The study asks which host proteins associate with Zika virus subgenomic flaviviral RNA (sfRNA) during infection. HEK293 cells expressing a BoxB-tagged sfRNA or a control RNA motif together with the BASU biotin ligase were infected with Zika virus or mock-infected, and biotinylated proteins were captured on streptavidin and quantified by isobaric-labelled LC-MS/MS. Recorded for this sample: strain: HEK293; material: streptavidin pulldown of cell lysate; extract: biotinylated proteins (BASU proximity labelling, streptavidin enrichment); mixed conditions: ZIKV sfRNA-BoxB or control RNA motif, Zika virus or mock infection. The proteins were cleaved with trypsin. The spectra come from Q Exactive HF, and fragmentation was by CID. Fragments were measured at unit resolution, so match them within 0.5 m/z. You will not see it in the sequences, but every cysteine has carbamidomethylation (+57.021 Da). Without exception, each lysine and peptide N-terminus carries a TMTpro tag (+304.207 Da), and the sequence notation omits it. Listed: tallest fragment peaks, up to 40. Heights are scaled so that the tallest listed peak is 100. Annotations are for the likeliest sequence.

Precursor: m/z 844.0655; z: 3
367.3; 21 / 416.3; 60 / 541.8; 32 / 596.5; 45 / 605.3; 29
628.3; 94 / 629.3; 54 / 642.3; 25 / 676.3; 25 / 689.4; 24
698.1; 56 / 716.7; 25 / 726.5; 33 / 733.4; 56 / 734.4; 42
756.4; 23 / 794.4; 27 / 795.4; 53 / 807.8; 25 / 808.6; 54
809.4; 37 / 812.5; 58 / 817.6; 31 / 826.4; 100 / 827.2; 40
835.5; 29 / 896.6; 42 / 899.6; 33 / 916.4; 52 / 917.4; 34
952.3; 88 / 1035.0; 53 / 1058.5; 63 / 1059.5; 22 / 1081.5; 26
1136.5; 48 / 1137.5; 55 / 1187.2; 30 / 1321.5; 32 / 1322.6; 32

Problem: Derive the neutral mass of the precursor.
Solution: 2529.175 Da = 3 × (m/z − 1.00728).

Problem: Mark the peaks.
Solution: {"y4": 416.3, "y6 +PD": 628.3, "y7 +Q": 756.4, "y8 +C": 916.4, "y10 +GY": 1136.5, "y12 +GQ": 1321.5, "y16²⁺": 899.6, "b3 +YQH": 733.4, "b3²⁺": 367.3, "b4 +Y": 896.6, "b6 +GQ": 1081.5, "b7²⁺ +Q": 605.3, "b9²⁺ +GQ": 698.1, "b10²⁺ +G": 726.5, "b11²⁺ +Y": 807.8, "b13²⁺ +CQ": 952.3, "y8 iso1": 917.4, "y12 iso1": 1322.6}

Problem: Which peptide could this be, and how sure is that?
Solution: YQHYGQQGQGYCQPDAAVR - very high

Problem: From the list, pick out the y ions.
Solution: y4, y6, y7, y8, y10, y12 and y16.

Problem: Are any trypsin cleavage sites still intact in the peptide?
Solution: Zero missed sites.

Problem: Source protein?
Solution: Retinoic acid-induced protein 1 (RAI1, Q7Z5J4), residues 311 to 329.

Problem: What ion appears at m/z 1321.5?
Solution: That's y12 at m/z 1321.5, in other words the last 12 residues (GQGYCQPDAAVR), charge 1+.